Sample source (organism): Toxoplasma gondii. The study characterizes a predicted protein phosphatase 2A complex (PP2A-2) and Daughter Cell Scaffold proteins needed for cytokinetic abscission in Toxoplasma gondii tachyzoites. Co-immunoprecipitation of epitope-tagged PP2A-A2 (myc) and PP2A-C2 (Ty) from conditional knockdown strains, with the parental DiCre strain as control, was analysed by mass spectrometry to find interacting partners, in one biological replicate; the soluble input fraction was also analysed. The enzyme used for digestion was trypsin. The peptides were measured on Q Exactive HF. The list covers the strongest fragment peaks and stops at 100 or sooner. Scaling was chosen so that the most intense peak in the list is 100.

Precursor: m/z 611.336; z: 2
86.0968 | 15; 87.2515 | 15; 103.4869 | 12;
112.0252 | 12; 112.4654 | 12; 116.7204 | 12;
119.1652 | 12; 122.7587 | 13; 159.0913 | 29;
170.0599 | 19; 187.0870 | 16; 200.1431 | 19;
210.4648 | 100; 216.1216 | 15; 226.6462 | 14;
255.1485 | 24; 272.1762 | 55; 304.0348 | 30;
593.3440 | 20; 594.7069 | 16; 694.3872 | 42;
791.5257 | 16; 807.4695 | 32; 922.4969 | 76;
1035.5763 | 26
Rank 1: WLDITGFLTR
Chance of being right: 99%
Elemental formula: C58H88N14O15
Calculated monoisotopic mass: 1220.6554 Da
Intensity explained: 45%
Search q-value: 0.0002
Species: Toxoplasma gondii
Observed mass: 1220.657 Da
Order not fixed by the main ion series: G6-R10
What each peak is: y5 (593.3440) | y6 (694.3872) | y7 (807.4695) | y8 (922.4969) | y9 (1035.5763) | a2 (272.1762) | immonium L/I (86.0968) | immonium W (159.0913)